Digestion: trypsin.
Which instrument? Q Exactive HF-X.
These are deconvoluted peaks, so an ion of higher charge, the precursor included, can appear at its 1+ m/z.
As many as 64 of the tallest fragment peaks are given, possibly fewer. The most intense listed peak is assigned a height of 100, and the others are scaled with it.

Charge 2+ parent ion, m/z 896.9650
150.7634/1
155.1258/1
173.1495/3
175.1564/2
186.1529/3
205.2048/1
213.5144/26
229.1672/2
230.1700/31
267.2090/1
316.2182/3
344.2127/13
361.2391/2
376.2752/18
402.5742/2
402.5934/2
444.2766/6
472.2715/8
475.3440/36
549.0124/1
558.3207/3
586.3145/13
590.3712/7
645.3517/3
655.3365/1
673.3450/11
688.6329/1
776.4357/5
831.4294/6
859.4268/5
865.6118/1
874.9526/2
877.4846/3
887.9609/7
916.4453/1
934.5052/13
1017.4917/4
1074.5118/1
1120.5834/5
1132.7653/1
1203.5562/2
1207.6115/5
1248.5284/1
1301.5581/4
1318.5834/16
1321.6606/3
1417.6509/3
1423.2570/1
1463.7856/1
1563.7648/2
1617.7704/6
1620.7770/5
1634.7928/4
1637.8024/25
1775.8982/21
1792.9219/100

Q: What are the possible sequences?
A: (+229.16)-NQNSWGTGEDVK(+229.16)
P(correct): 0.99

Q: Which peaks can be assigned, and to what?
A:
1792.9219,parent+
475.3440,y2+
230.1700,tag ion
376.2752,y1+
1318.5834,b10+
934.5052,y7+
586.3145,b3+
344.2127,b1+
673.3450,b4+
472.2715,b2+
887.9609,parent-H2O++
590.3712,y3+
444.2766,a2+
831.4294,a5+
859.4268,b5+
776.4357,y5+
1120.5834,y8+
1207.6115,y9+
1301.5581,b10-NH3+
1017.4917,b7+
1417.6509,b11+
316.2182,a1+
558.3207,a3+
645.3517,a4+
877.4846,y6+
1321.6606,y10+
1203.5562,b9+
1074.5118,b8+
916.4453,b6+
655.3365,b4-H2O+

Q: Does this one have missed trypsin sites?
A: No, none.

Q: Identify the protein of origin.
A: Lamin-B1 (LMNB1, P20700), residues 517 to 528.

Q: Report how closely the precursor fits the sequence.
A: The calculated m/z is 896.9651, so the error is -0.2 ppm.

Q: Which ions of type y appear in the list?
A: y1, y2, y3, y5, y6, y7, y8, y9 and y10.